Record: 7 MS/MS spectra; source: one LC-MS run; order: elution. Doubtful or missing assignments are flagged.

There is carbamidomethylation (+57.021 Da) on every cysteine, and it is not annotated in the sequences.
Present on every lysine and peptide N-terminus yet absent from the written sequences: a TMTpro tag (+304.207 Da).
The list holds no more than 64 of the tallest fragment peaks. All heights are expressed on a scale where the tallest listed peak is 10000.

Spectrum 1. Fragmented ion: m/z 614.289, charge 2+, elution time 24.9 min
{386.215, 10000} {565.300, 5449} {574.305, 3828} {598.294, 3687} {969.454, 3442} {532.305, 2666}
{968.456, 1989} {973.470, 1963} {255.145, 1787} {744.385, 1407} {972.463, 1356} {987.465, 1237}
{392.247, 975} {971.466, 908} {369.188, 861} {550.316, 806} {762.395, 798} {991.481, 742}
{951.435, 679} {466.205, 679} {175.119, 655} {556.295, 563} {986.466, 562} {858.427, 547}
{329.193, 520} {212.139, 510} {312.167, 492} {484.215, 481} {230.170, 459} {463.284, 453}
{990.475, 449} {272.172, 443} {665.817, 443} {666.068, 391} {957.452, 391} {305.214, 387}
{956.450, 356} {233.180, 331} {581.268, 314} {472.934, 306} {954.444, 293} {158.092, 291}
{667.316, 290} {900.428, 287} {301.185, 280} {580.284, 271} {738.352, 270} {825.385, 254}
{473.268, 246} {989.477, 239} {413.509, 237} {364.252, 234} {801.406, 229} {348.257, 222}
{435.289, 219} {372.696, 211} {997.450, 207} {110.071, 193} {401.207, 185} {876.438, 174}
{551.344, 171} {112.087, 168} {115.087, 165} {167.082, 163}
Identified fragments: 175.12 = y1+ +R; 272.17 = y2+ +P; 329.19 = y3+ +G; 386.22 = y4+ +G; 598.29 = y6+ +PD; 392.25 = b1+ +S; 463.28 = b2+ +A; 158.09 = y1-NH3+; 255.15 = y2-NH3+; 312.17 = y3-NH3+; 369.19 = y4-NH3+; 484.22 = y5-NH3+; 580.28 = y6-H2O+; 581.27 = y6-NH3+; 667.32 = y7-H3PO4+; 738.35 = y8-H3PO4+; 532.31 = b3-H3PO4+; 744.39 = b5-H3PO4+; 801.41 = b6-H3PO4+; 858.43 = b7-H3PO4+; 364.25 = a1+; 435.29 = a2+; 565.30 = p-H3PO4++; 112.09 = R-NH3 immonium; 305.21 = cleaved tag
Candidate sequences:
1. SAS(ph)PDGGPR | 99%
Modified residues: phosphorylation on S3 | Bonds covered: 7 of 8 | Protein match: GRB10-interacting GYF protein 1 (GIGYF1, O75420) | Neutral mass: 1226.563 Da

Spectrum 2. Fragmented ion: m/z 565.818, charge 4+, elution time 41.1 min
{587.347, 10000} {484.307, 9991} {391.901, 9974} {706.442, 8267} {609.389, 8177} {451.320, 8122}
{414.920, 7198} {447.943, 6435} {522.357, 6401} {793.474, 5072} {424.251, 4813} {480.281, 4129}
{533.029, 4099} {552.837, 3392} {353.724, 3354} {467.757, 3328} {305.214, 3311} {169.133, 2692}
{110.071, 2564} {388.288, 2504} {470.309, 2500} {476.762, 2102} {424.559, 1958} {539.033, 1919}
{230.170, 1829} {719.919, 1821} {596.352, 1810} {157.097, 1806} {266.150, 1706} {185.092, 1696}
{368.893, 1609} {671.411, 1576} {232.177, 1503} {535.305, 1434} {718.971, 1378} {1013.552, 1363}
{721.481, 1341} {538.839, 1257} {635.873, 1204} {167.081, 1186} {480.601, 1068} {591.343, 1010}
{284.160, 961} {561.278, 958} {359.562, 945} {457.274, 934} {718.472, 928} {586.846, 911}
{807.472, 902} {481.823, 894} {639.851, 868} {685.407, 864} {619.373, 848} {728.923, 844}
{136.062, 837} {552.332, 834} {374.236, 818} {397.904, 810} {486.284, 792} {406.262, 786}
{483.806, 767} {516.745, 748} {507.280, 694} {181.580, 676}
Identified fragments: 451.32 = y1+ +K; 522.36 = y2+ +A; 609.39 = y3+ +S; 706.44 = y4+ +P; 353.72 = y4++; 793.47 = y5+ +S; 406.26 = b1+ +T; 535.31 = b2+ +E; 484.31 = b3++ +K; 552.84 = b4++ +H; 368.89 = b4+++; 424.56 = b5+++ +S(ph); 587.35 = b5-H3PO4++; 635.87 = b6-H3PO4++; 685.41 = b7-H3PO4++; 728.92 = b8-H3PO4++; 157.10 = internal-SP-CO; 167.08 = internal-SP-H2O; 185.09 = internal-SP; 266.15 = internal-PVS-H2O; 284.16 = internal-PVS; 110.07 = H immonium; 305.21 = cleaved tag
Candidate sequences:
1. TEKHS(ph)PVSPSAK | 99%
Modified residues: phosphorylation on S5 | Bonds covered: 10 of 11 | Protein match: Ankyrin-2 (ANK2, Q01484) | Neutral mass: 2259.243 Da

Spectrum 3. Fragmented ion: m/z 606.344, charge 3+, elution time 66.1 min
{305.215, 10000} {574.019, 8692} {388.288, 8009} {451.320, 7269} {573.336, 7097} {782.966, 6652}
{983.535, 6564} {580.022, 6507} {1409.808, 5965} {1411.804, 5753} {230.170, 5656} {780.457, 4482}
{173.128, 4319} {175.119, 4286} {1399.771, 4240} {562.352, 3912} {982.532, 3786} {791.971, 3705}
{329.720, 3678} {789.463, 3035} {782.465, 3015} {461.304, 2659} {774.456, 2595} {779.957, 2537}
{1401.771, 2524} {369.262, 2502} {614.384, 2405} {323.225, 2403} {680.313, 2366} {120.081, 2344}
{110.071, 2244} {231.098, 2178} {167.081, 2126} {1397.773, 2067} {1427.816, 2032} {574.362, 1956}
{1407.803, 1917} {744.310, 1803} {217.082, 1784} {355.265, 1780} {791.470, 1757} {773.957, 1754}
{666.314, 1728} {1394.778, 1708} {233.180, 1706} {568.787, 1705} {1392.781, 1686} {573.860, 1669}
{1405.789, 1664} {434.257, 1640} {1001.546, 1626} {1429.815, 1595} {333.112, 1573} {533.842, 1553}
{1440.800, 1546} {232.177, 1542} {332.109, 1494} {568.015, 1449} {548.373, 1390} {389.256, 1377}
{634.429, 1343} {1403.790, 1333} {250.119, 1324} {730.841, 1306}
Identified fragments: 175.12 = y1+ +R; 573.34 = y5+; 369.26 = b1++ +K; 461.30 = b3++ +PS; 982.53 = y10-H3PO4+; 573.86 = b6-H3PO4++; 305.22 = cleaved tag; 574.36 = b6-H3PO4++ 13C
Candidate sequences:
1. KPSVGS(ph)PSLTR | 90%
Modified residues: phosphorylation on S6 | Bonds covered: 4 of 10 | Protein match: Tubby-related protein 4 (TULP4, Q9NRJ4) | Neutral mass: 1816.010 Da

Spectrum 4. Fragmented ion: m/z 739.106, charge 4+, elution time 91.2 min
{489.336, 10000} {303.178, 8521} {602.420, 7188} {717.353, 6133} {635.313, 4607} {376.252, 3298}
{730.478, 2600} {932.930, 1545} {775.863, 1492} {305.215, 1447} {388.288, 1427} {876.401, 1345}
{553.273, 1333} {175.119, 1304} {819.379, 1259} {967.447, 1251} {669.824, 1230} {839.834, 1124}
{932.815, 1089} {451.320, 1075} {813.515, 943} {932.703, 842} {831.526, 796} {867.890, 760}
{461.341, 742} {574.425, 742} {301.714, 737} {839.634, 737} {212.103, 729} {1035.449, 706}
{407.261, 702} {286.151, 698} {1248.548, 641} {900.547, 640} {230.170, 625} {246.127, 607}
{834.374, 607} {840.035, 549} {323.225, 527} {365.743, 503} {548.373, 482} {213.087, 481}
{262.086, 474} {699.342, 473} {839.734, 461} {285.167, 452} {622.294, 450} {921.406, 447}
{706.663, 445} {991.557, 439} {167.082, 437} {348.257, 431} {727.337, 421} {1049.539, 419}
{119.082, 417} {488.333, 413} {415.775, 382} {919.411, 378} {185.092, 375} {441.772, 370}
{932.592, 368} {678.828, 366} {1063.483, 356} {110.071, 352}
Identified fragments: 175.12 = y1+ +R; 303.18 = y2+ +Q; 717.35 = y6+; 919.41 = y8+ +SD; 635.31 = y11++ +PPR; 376.25 = b1+ +A; 489.34 = b2+ +L; 602.42 = b3+ +I; 730.48 = b4+ +Q; 831.53 = b5+ +T; 991.56 = b6+ +C; 285.17 = y2-H2O+; 286.15 = y2-NH3+; 699.34 = y6-H2O+; 669.82 = y12-H3PO4++; 727.34 = y13-H3PO4++; 775.86 = y14-H3PO4++; 819.38 = y15-H3PO4++; 876.40 = y16-H3PO4++; 1063.48 = y19-H3PO4++; 813.52 = b5-H2O+; 348.26 = a1+; 461.34 = a2+; 574.43 = a3+; 167.08 = internal-SP-H2O; 185.09 = internal-SP; 213.09 = internal-PD; 262.09 = internal-TC; 553.27 = internal-PPRSD; 305.22 = cleaved tag
Candidate sequences:
1. ALIQTCLNSPDS(ph)PPRSDPTTDQR | 99%
Modified residues: phosphorylation on S12 | Bonds covered: 11 of 22 | Protein match: Serum response factor (SRF, P11831) | Neutral mass: 2952.395 Da

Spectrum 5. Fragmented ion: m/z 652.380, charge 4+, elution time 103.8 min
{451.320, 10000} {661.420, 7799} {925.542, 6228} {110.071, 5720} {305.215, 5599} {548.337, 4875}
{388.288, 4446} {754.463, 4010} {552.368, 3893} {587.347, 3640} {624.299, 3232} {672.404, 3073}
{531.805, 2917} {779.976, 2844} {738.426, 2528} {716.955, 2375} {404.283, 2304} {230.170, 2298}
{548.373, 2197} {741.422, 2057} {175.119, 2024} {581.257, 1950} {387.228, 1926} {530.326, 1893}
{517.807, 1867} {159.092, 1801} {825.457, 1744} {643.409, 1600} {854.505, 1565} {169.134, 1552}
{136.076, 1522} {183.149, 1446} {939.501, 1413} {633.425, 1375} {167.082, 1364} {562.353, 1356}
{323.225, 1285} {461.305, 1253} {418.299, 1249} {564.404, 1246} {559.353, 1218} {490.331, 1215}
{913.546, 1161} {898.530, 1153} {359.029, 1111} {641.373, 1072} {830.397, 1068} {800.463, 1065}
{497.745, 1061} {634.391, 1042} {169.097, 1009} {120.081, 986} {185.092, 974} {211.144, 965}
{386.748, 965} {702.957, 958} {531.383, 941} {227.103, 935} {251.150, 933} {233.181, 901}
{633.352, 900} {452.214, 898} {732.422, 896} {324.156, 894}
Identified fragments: 451.32 = y1+ +K; 552.37 = y2+ +T; 754.46 = y4+ +TT; 404.28 = b1+ +V; 461.31 = b2+ +G; 548.34 = b3+ +S; 661.42 = b4+ +L; 716.96 = b8++; 530.33 = b3-H2O+; 643.41 = b4-H2O+; 779.98 = b10-H3PO4++; 633.43 = a4+; 305.22 = cleaved tag
Candidate sequences:
1. VGSLPLEKGS(ph)PVTTTK | 99%
Modified residues: phosphorylation on S10 | Bonds covered: 8 of 15 | Protein match: G protein-regulated inducer of neurite outgrowth 1 (GPRIN1, Q7Z2K8) | Neutral mass: 2605.491 Da

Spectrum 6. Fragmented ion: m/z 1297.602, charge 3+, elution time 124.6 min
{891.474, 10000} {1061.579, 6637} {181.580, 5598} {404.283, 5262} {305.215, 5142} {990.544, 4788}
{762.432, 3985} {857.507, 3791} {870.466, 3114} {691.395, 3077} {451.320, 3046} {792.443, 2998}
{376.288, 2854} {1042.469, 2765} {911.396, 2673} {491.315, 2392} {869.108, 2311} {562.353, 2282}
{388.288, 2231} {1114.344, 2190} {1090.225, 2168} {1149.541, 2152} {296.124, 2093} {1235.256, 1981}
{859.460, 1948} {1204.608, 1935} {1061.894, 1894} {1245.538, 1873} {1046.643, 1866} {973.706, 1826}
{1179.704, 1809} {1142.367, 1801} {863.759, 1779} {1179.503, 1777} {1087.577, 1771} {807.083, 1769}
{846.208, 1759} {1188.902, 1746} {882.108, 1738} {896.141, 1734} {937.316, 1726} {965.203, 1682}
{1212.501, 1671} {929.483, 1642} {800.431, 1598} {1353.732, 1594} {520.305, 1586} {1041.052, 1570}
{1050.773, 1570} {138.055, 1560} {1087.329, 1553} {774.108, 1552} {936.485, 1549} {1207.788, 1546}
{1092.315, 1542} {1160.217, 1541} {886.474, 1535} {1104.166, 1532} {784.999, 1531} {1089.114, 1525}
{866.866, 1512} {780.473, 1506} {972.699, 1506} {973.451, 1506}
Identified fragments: 451.32 = y1+ +K; 792.44 = y4+ +PED; 404.28 = b1+ +V; 491.32 = b2+ +S; 562.35 = b3+ +A; 691.40 = b4+ +E; 762.43 = b5+ +A; 891.47 = b6+ +E; 990.54 = b7+ +V; 1061.58 = b8+ +A; 376.29 = a1+; 305.22 = cleaved tag
Candidate sequences:
1. VSAEAEVAPVS(ph)PEVTQEVVEEHCAS(ph)PEDK | 75%
2. VSAEAEVAPVSPEVT(ph)QEVVEEHCAS(ph)PEDK | 10%
Protein match: Microtubule-associated protein 1B (MAP1B, P46821) | Neutral mass: 3889.784 Da

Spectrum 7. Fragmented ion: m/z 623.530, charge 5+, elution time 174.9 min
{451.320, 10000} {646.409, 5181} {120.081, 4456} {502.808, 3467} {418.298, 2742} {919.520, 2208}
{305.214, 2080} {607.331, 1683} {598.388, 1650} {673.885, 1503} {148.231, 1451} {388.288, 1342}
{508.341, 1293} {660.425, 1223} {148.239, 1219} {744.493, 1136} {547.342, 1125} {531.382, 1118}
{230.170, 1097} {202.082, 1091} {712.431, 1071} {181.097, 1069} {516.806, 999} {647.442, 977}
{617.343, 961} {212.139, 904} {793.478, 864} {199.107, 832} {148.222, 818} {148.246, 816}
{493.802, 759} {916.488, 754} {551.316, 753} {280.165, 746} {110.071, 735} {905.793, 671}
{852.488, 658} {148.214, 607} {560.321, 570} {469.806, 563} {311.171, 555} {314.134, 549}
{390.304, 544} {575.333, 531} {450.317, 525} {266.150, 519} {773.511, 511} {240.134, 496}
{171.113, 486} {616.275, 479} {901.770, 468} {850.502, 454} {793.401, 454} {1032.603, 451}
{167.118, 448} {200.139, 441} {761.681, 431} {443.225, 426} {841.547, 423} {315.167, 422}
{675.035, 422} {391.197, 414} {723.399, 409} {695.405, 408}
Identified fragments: 451.32 = y1+ +K; 598.39 = y2+ +F; 712.43 = y3+ +N; 916.49 = y5+ +GM(ox); 607.33 = y8++ +PTV; 418.30 = b1+ +L; 531.38 = b2+ +L; 646.41 = b3+ +D; 793.48 = b4+ +F; 850.50 = b5+ +G; 695.41 = y3-NH3+; 852.49 = y5-CH4SO+; 575.33 = y8-CH4SO++; 919.52 = b6-H3PO4+; 1032.60 = b7-H3PO4+; 390.30 = a1+; 171.11 = internal-PT-CO; 181.10 = internal-PT-H2O; 199.11 = internal-PT; 202.08 = internal-SN; 315.17 = internal-LSN; 443.23 = internal-SNLQ; 616.28 = internal-PTVGM(ox)N; 120.08 = F immonium; 305.21 = cleaved tag
Candidate sequences:
1. LLDFGS(ph)LSNLQVTQPTVGM(ox)NFK | 95%
Modified residues: phosphorylation on S6 and oxidation on M19 | Bonds covered: 10 of 21 | Protein match: Small ribosomal subunit protein eS17 (RPS17, P08708) | Neutral mass: 3112.614 Da

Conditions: This one is from Homo sapiens. Recorded for this sample: material: cortical organoids. The proteins were cleaved with trypsin. For these measurements the instrument was Orbitrap Fusion Lumos and fragmentation was done by HCD.